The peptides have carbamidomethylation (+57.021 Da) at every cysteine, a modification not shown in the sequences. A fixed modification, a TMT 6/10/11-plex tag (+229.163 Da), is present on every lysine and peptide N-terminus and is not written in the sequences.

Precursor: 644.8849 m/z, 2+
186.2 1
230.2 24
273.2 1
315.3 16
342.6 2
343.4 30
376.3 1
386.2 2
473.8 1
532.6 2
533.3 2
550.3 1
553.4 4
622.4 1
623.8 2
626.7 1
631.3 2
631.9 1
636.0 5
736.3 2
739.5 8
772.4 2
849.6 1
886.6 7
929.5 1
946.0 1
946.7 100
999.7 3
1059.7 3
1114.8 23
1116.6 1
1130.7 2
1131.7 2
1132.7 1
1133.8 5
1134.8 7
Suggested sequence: IPLWFLN(+0.98)R
Conf.: firm, 99%
Runners-up: none in contention
PTMs: deamidation on N7
Formula: C61[13C]4H98N13[15N]O13
Calculated mass: 1287.7542 Da
Explained intensity: 73%
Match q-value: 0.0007
Observed mass: 1287.755 Da
Explained peaks: 315.3: a1+; 343.4: b1+; 553.4: b3+; 636.0: precursor-H2O++; 736.3: y5+; 739.5: b4+; 886.6: b5+; 946.7: y7+; 999.7: b6+; 1114.8: b7+

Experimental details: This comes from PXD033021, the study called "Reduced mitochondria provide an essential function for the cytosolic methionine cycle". Sample source (organism): Paratrimastix pyriformis. Recorded for this sample: material: cells; tmt channels: differential centrifugation subcellular fractions (LOPIT). Digestion: trypsin. Instrument: Orbitrap Fusion; fragmentation: CID. MS2 resolution: low (0.5 m/z tolerance).